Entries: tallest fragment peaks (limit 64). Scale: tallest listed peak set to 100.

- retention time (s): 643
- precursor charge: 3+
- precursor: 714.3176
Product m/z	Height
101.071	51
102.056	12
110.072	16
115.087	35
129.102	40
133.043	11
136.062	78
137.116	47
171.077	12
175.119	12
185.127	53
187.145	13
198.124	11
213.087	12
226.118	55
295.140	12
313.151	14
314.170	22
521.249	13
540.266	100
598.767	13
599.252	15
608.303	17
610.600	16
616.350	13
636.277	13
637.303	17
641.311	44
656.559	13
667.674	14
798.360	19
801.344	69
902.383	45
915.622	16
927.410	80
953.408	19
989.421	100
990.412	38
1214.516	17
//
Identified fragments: y1 +R[+10.0083] (185.13) | y2 +E (314.17) | y4 +PE (540.27) | y5 +T (641.31) | y6 +C[+57.0215] (801.34) | y7 +T (902.38) | y8 +S (989.42) | y10 +PQ (1214.52) | b7 (798.36) | b8 +E (927.41) | y10-18(2+) (598.77) | y10-17(2+) (599.25) | PQ-28 internal (198.12) | PQ internal (226.12) | PQS-18 internal (295.14) | PQS internal (313.15) | Imm-Q (101.07) | Imm-E (102.06) | Imm-C(cam) (133.04)
Peptide: K[+8.0142]TEESSQEPQSTC[+57.0215]TPEER[+10.0083] - 99%
Modified residues: a heavy SILAC label on K1, carbamidomethylation on C13 and a heavy SILAC label on R18
Elemental formula: C71[13C]12H135N19[15N]6O38S
Precursor mass error: -1.7 ppm
Protein match: Histone-lysine N-methyltransferase ASH1L (ASH1L, Q9NR48)
Residues: 2899-2916
Measured neutral mass: 2139.931 Da

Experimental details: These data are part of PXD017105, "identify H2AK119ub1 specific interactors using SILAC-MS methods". The sample was sourced from Homo sapiens. Conditions of this sample: strain: HEK293T; material: nuclear extract pull-down; extract: mononucleosome pull-down, in-gel digest; bait: H2AK119ub1 mononucleosome and unmodified H2A mononucleosome mixed. The enzyme used for digestion was trypsin. Peptides were fragmented with HCD and the spectra were recorded on Q Exactive.